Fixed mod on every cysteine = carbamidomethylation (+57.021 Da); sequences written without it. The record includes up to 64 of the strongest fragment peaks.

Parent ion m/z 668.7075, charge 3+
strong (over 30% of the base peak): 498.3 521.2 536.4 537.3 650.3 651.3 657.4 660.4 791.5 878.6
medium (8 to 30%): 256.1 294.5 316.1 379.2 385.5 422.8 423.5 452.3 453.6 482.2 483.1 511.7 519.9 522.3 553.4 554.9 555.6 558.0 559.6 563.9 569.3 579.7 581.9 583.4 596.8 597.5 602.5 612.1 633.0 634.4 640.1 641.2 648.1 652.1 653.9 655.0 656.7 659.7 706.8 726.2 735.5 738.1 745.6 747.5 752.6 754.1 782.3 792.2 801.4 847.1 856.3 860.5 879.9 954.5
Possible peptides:
- AAELIANSLATAGDGLIELR[Label:13C(6)] (very likely)
Modified residues: a heavy SILAC label on R20; Theoretical neutral mass: 2003.0994 Da; Cleavages seen: 7 of 19; Neutral mass: 2003.101 Da; Residues the ladder does not order: A1-I5, N7-A10, T11-A12, G13-D14, G15-L16, E18-R20
Assigned peaks: 498.3 b_5, 536.4 y_4, 563.9 b_12^2+, 569.3 b_6, 650.3 b_14^2+, 754.1 y_15^2+, 791.5 b_17^2+, 860.5 y_8-H2O, 878.6 y_8, 954.5 b_10

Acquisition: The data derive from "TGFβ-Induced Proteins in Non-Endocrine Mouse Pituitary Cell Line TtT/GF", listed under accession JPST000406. Sample origin: Mus musculus. The sample: strain: TtT/GF; material: cultured cells; silac mix: vehicle (light) and SB431542 TGFβ receptor I inhibitor (heavy); fraction: fraction 3. Cleavage enzyme: trypsin. For these measurements the instrument was LTQ Orbitrap. Fragments were measured at unit resolution, so match them within 0.5 m/z.